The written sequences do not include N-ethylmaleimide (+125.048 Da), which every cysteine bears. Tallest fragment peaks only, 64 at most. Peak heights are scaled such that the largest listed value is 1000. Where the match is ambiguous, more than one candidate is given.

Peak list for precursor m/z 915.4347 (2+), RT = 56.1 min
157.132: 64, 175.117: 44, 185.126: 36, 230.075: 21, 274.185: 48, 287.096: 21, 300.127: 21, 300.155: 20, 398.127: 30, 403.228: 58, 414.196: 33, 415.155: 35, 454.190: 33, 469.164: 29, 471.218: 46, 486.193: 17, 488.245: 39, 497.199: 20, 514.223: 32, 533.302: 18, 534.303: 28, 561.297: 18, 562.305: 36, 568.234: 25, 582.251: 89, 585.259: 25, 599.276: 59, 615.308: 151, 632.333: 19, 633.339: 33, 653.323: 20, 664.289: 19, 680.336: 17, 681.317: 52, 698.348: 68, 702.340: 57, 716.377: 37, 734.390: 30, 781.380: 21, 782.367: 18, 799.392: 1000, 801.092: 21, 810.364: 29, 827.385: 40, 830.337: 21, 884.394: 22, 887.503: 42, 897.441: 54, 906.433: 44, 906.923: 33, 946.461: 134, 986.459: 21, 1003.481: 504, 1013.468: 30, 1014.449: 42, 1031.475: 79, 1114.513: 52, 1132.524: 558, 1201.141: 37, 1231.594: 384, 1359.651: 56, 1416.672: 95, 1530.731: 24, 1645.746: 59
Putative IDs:
- AIDNGQVEGFPSPDEVR 99%
Chemical formula: C78H120N22O29
Monoisotopic mass: 1828.8592 Da
Share of listed intensity explained: 86%
Backbone bonds with an ion: 14 of 16
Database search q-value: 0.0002
Neutral mass: 1828.855 Da
What each peak is: a2 (157.13), y1 (175.12), b2 (185.13), internal DN (230.08), y2 (274.19), internal DNG (287.10), internal NGQ (300.13), b3 (300.16), y3 (403.23), b4 (414.20), internal DNGQ (415.16), b5-NH3 (454.19), b5 (471.22), b6-NH3 (582.25), b6 (599.28), y5 (615.31), y12++ (680.34), b7-NH3 (681.32), b7 (698.35), y6 (702.34), y7-H2O (781.38), y7-NH3 (782.37), y7 (799.39), b8-NH3 (810.36), b8 (827.39), prec-H2O++ (906.43), prec-NH3++ (906.92), y8 (946.46), y9-NH3 (986.46), y9 (1003.48), b10-H2O (1013.47), b10-NH3 (1014.45), b10 (1031.48), y10-H2O (1114.51), y10 (1132.52), y11 (1231.59), y12 (1359.65), y13 (1416.67), y15 (1645.75)

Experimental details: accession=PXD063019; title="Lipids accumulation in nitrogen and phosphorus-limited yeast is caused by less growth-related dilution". Species in the dataset: Yarrowia lipolytica and Rhodotorula toruloides. Peptides were generated by digestion with trypsin. Fragmentation mode: HCD.